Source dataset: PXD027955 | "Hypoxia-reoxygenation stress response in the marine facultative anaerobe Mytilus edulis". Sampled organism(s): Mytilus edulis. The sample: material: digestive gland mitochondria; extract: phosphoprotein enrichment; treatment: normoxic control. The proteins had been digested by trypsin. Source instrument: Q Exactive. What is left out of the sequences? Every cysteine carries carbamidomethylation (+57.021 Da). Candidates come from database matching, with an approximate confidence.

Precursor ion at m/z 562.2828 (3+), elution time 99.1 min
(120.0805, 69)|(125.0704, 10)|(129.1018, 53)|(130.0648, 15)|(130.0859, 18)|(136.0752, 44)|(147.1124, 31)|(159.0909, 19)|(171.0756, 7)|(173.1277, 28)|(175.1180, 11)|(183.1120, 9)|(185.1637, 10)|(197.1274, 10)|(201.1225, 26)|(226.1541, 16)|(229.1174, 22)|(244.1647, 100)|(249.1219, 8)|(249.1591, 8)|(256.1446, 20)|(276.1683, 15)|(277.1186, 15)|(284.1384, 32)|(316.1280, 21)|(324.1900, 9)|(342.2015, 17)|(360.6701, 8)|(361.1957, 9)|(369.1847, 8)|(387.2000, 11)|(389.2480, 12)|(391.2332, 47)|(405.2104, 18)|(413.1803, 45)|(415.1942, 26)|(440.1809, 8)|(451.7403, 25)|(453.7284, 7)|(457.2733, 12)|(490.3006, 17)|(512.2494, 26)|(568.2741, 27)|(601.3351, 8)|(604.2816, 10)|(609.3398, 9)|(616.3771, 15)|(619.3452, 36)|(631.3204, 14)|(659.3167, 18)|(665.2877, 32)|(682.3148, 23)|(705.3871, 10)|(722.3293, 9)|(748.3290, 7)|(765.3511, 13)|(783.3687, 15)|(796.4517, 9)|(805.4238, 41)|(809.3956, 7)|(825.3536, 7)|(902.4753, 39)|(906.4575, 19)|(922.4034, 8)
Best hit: KFEYNTPWEVFPK
P(correct): 99%
Could also be: nothing close
Modifications: none | Calculated monoisotopic mass: 1683.8297 Da | Backbone bonds with an ion: 11 of 12 | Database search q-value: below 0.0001 | From protein: NADH dehydrogenase [ubiquinone] iron-sulfur protein 3, mitochondrial (MEDL_313, A0A8S3PMQ7) | Taxon: Mytilus edulis
Ions assigned:
(120.0805, 69) F immonium|(125.0704, 10) unknown|(129.1018, 53) y1-H2O|(130.0648, 15) unknown|(130.0859, 18) y1-NH3|(136.0752, 44) Y immonium|(147.1124, 31) y1|(159.0909, 19) W immonium|(171.0756, 7) unknown|(173.1277, 28) unknown|(175.1180, 11) unknown|(183.1120, 9) unknown|(185.1637, 10) unknown|(197.1274, 10) unknown|(201.1225, 26) internal EV-CO|(226.1541, 16) y2-H2O|(229.1174, 22) internal EV|(244.1647, 100) y2|(249.1219, 8) internal FE-CO|(249.1591, 8) unknown|(256.1446, 20) internal PW-CO|(276.1683, 15) b2|(277.1186, 15) internal FE|(284.1384, 32) internal PW|(316.1280, 21) internal WE|(324.1900, 9) unknown|(342.2015, 17) unknown|(360.6701, 8) unknown|(361.1957, 9) unknown|(369.1847, 8) unknown|(387.2000, 11) b3-H2O|(389.2480, 12) unknown|(391.2332, 47) y3|(405.2104, 18) b3|(413.1803, 45) internal PWE|(415.1942, 26) internal WEV|(440.1809, 8) internal FEY|(451.7403, 25) y7^2|(453.7284, 7) unknown|(457.2733, 12) unknown|(490.3006, 17) y4|(512.2494, 26) internal PWEV|(568.2741, 27) b4|(601.3351, 8) y5-H2O|(604.2816, 10) unknown|(609.3398, 9) unknown|(616.3771, 15) unknown|(619.3452, 36) y5|(631.3204, 14) unknown|(659.3167, 18) internal PWEVF|(665.2877, 32) b5-NH3|(682.3148, 23) b5|(705.3871, 10) unknown|(722.3293, 9) unknown|(748.3290, 7) unknown|(765.3511, 13) b6-H2O|(783.3687, 15) b6|(796.4517, 9) unknown|(805.4238, 41) y6|(809.3956, 7) unknown|(825.3536, 7) unknown|(902.4753, 39) y7|(906.4575, 19) unknown|(922.4034, 8) unknown